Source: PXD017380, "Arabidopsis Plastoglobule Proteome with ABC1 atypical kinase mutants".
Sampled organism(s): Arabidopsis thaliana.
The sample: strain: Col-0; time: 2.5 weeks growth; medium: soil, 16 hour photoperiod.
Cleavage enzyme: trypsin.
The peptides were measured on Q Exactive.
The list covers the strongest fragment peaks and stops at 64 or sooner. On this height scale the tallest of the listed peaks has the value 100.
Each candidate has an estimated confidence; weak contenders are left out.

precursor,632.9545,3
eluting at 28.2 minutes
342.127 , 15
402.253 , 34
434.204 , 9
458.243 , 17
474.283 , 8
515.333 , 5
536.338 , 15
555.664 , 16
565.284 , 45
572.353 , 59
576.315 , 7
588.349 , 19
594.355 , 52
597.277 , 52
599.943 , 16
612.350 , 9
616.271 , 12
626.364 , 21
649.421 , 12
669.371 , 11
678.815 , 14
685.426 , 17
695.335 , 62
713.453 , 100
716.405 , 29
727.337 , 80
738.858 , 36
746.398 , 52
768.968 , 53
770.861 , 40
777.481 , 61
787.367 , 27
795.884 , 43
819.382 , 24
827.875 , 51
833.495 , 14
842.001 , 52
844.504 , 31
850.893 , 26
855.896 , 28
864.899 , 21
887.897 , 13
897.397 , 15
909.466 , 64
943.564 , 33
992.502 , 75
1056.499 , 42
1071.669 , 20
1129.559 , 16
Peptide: NQNSPYHM(ox)YC(pam)GIVQR (90%)
Modified residues: oxidation on M8 and propionamide on C10
Mass error: +0.5 ppm
Explained intensity: 45%
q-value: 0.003
Neutral mass: 1895.842 Da
Residues the ladder does not order: N1-Q2, V13-R15
Annotated peaks:
y3 402.25
y4 515.33
y9-64^2 565.28
y5 572.35
y9^2 597.28
y10^2 678.82
y11^2 727.34
y12-64^2 738.86
y6 746.40
y12^2 770.86
y13-64^2 795.88
y13^2 827.88
y7 909.47
y8-64 992.50
y8 1056.50
y9-64 1129.56